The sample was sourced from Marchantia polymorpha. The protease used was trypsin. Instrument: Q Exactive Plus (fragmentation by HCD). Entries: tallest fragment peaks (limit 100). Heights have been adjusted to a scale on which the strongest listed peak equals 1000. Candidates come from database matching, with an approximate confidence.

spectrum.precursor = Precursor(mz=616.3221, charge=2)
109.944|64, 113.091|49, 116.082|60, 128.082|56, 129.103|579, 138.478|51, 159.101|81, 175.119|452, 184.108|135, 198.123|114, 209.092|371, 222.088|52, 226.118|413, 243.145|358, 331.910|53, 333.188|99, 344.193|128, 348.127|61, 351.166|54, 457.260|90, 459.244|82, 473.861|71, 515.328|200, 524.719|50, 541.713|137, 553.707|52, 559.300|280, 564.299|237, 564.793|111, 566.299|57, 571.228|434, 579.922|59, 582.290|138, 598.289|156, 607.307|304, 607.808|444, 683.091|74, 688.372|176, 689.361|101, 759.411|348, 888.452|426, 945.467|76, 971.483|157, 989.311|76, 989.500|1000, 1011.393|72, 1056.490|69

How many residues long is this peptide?
It contains 11 residues.

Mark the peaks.
175.119 (y1 +R), 333.188 (y3 +SA), 688.372 (y6 +QQV), 759.411 (y7 +A), 888.452 (y8 +E), 989.500 (y9 +T), 559.300 (y10 2+ +K), 243.145 (b2 +NK), 344.193 (b3 +T), 971.483 (y9-H2O), 226.118 (b2-NH3), 607.808 (precursor-NH3 2+)

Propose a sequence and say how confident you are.
NKTEAQQVSAR
P(correct): 0.99